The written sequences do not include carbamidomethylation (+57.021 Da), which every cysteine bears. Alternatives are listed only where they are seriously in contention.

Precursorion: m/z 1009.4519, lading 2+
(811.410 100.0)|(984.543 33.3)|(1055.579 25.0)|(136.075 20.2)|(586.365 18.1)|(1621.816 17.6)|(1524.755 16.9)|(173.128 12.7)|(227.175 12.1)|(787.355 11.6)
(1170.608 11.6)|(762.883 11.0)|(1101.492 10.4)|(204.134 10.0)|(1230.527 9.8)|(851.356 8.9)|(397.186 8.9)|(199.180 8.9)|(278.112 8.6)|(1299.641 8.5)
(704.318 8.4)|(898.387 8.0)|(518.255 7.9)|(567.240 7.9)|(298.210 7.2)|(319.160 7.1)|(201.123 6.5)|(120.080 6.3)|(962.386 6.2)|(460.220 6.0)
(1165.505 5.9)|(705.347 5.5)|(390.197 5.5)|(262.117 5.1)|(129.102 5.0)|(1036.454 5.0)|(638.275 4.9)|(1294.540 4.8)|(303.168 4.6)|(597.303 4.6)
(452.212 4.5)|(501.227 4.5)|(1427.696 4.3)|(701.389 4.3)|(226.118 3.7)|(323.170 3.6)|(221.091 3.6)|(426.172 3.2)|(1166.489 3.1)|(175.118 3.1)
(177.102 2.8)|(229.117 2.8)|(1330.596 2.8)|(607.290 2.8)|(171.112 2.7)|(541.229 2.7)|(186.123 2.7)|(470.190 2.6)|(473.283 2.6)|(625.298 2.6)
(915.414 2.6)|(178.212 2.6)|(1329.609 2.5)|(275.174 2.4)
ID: SLYGGFVEWQM[Oxidation]GEQADGK
Chance of being right: 0.99
Error: +0.3 ppm; Explained intensity: 32%; Backbone bonds with an ion: 10 of 17; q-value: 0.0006; Neutral mass: 2016.889 Da
Annotation:
| m/z | ion |
|---|---|
| 120.08 | imm F |
| 129.10 | y1-H2O |
| 136.08 | imm Y |
| 173.13 | a2 |
| 186.12 | y2-H2O |
| 201.12 | b2 |
| 204.13 | y2 |
| 262.12 | GGF internal |
| 278.11 | YGG internal |
| 319.16 | y3 |
| 390.20 | y4 |
| 460.22 | b5-H2O |
| 501.23 | y5-NH3 |
| 518.26 | y5 |
| 597.30 | a6 |
| 607.29 | b6-H2O |
| 625.30 | b6 |
| 704.32 | y7 |
| 787.36 | y8-CH4SO |
| 851.36 | y8 |
| 915.41 | y9-CH4SO |
| 962.39 | y9-NH3 |
| 1101.49 | y10-CH4SO |
| 1165.51 | y10 |
| 1294.54 | y11 |
| 1329.61 | y12-CH4SO |

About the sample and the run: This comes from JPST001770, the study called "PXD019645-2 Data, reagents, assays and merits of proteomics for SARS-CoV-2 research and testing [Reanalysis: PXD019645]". The sample was digested using trypsin. The mass spectrometer was Orbitrap Fusion Lumos.